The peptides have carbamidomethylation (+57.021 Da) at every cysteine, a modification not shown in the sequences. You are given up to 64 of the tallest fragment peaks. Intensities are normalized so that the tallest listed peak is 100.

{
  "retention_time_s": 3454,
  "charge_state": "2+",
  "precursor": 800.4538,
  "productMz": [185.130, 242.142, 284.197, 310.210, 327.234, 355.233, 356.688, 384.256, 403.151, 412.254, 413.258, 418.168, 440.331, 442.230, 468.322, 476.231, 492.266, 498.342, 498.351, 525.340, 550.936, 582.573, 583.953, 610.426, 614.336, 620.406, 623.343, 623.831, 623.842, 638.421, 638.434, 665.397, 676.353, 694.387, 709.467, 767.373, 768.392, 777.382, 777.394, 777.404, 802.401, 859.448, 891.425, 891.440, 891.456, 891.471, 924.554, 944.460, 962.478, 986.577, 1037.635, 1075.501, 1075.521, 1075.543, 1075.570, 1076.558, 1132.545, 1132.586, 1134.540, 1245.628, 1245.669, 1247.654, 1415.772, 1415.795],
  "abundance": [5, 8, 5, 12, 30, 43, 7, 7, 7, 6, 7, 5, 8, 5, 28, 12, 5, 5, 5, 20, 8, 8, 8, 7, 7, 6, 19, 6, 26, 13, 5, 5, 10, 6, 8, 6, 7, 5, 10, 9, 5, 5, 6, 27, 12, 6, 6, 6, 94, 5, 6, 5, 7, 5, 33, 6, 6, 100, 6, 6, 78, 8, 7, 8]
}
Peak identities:
y4 476.23
y6 +LS 676.35
y7 +T 777.39
y8 +N 891.44
y9 +A 962.48
y10 +I 1075.57
y11 +G 1132.59
y12 +I 1245.67
y12²⁺ 623.34
y14 +GI 1415.77
b2 +AI 185.13
b4 +GI 355.23
b5 +I 468.32
b6 +G 525.34
b7 +I 638.42
b8 +A 709.47
b10 +NT 924.55
b11 +L 1037.64
y9-H2O 944.46
y12-H2O²⁺ 614.34
b7-H2O 620.41
a7 610.43
internal IGI 284.20
y12²⁺ iso1 623.84
Top candidate: AIGIIGIANTLSEAEK (0.99)
Modifications: none | Calculated mass: 1598.8879 Da | Matched intensity: 67% | Backbone bonds with an ion: 10 of 15 | Source protein: Phosphoribosylamine--glycine ligase (purD, A0ABY6HXU8) | Species: Candidatus Lokiarchaeum | Precursor neutral mass: 1598.893 Da | Residues whose order the peaks leave open: A1-I2, G3-I4, E13-K16

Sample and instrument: The sample derives from Candidatus Lokiarchaeum ossiferum. Recorded for this sample: material: formaldehyde-crosslinked cell lysate; treatment: IgG beads (control); extract: immunoprecipitation, on-bead digest. Digestion protease: trypsin. The experiment used timsTOF HT as its mass spectrometer.